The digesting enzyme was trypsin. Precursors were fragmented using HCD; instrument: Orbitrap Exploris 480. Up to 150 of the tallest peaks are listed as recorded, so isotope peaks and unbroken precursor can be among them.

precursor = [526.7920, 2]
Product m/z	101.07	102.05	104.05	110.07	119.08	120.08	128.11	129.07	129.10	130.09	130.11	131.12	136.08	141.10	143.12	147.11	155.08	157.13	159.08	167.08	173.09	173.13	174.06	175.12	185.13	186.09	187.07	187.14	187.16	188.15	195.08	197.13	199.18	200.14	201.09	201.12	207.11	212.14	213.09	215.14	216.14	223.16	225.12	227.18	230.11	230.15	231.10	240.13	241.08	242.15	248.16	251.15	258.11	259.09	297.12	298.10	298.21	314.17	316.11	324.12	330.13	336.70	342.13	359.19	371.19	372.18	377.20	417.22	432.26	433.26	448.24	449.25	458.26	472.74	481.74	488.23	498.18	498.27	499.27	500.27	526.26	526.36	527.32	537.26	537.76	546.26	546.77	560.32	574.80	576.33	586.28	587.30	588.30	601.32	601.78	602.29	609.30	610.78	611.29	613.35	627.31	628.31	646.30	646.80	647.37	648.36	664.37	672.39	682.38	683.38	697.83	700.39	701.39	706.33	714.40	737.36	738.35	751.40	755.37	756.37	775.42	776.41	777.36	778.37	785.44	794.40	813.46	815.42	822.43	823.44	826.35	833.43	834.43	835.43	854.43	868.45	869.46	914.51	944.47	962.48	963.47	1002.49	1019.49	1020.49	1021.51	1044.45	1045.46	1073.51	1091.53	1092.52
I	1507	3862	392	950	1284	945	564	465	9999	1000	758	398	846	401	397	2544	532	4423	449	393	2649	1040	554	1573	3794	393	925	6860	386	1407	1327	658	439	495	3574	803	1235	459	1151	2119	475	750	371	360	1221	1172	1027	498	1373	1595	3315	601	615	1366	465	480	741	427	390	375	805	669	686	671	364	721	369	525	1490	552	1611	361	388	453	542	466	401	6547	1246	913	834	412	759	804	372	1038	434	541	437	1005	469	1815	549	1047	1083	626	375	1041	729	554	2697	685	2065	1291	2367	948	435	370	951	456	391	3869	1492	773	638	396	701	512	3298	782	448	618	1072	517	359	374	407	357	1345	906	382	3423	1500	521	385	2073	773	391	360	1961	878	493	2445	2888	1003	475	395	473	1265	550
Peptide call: ALLQEPPER, probability 99%
Modified residues: none
Molecular formula: C46H77N13O15
Monoisotopic mass: 1051.5662 Da
Mass error: +3.1 ppm
Explained intensity: 20%
Bonds covered: 5 of 8
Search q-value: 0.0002
Precursor neutral mass: 1051.569 Da
Peak labels:
101.07 → imm. Q
102.05 → imm. E
157.13 → a2
175.12 → y1
185.13 → b2
298.21 → b3
498.27 → y4
499.27 → y4 isotope
609.30 → y5-H2O
627.31 → y5
628.31 → y5 isotope
755.37 → y6
756.37 → y6 isotope
868.45 → y7
869.46 → y7 isotope
Probably co-isolated: VTKEELLAEEEGEAKAETK [z=4] - y1 147.11, b2 201.12, y2 248.16, y3 377.20, y4 448.24, b4 458.26, y5 576.33, b5 587.30, y6 647.37, b6 700.39, y7 776.41, y8 833.43, y9 962.48, y10 1091.53